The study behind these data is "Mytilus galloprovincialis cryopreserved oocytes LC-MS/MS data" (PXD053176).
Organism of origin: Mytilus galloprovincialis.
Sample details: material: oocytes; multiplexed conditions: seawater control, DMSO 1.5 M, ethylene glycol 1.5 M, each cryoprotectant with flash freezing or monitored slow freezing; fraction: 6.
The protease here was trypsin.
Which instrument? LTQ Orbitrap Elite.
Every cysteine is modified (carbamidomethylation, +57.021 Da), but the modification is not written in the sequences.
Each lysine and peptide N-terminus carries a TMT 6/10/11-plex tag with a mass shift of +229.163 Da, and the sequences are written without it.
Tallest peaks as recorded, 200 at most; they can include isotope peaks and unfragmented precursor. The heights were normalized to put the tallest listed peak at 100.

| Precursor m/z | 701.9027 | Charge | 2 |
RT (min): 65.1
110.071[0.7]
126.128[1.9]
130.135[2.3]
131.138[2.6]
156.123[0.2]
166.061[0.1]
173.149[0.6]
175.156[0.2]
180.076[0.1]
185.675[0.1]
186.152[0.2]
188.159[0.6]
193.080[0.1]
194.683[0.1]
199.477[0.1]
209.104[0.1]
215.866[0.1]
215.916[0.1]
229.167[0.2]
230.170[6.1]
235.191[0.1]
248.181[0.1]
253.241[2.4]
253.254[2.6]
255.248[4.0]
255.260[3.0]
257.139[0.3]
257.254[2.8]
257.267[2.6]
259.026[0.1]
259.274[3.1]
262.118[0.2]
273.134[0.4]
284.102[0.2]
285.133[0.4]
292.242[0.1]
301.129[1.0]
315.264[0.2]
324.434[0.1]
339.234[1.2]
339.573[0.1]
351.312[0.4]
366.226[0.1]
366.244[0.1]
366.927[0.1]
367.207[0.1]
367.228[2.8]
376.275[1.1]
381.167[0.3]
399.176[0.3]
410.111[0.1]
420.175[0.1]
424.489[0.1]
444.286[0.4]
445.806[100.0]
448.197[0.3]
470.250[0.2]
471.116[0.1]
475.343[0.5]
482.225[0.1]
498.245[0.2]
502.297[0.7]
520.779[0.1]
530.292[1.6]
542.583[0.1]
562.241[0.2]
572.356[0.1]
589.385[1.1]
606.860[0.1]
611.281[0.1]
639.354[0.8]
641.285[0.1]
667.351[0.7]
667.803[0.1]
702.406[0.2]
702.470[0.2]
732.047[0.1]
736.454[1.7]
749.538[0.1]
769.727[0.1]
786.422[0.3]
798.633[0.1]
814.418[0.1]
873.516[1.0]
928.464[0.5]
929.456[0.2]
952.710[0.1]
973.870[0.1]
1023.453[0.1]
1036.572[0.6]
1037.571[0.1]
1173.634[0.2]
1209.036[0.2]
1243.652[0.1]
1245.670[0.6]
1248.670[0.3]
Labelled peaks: 376.275 y_1 +K, 475.343 y_2 +V, 589.385 y_3 +N, 736.454 y_4 +F, 873.516 y_5 +H, 1036.572 y_6 +Y, 367.228 b_1 +H, 530.292 b_2 +Y, 667.351 b_3 +H, 814.418 b_4 +F, 928.464 b_5 +N, 572.356 y_3-NH3, 339.234 a_1, 502.297 a_2, 639.354 a_3, 786.422 a_4, 110.071 Imm-H, 230.170 whole tag, 126.128 tag reporter, 130.135 tag reporter, 131.138 tag reporter, 1037.571 y_6 isotope
Sequence: HYHFNVK [0.90]
Modifications: only the fixed ones
Calculated mass: 1401.7923 Da
Share of listed intensity explained: 18%
Bond coverage: 6 of 6
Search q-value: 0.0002